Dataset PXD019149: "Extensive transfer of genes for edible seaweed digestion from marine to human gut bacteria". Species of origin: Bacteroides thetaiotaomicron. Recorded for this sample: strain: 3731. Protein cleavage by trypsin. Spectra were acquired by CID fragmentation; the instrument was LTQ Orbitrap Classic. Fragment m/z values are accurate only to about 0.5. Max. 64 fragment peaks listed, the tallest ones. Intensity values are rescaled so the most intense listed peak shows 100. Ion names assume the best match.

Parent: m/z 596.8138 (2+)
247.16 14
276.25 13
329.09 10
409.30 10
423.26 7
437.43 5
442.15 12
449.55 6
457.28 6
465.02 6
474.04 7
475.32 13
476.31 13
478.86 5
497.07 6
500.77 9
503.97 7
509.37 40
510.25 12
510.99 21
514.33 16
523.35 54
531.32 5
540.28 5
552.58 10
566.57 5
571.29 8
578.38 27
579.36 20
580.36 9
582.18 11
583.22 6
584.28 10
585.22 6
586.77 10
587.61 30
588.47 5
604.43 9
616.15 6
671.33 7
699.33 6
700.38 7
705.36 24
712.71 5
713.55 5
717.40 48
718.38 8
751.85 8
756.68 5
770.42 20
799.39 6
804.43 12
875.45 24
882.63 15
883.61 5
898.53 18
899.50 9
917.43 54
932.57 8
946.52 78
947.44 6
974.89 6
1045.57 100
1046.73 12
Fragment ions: 247.16 -> y2 +VE, 917.43 -> y10, 1045.57 -> y11 +K, 276.25 -> b2 +FK, 475.32 -> b5 +AGA, 604.43 -> b6 +E, 717.40 -> b7 +L, 804.43 -> b8 +S, 875.45 -> b9 +A, 946.52 -> b10 +A, 571.29 -> y6-H2O, 457.28 -> b5-H2O, 699.33 -> b7-H2O, 514.33 -> y11-H2O^2 or b11-H2O^2, 523.35 -> y11^2 or b11^2, 947.44 -> b10+i, 1046.73 -> y11+i
Hits:
- FKAGAELSAAVE, confident
Modified residues: none; Formula: C53H85N13O18; Error: -0.4 ppm; Bond coverage: 8 of 11; Protein's organism: Bacteroides thetaiotaomicron; Order not fixed by the main ion series: A3-A5, V11-E12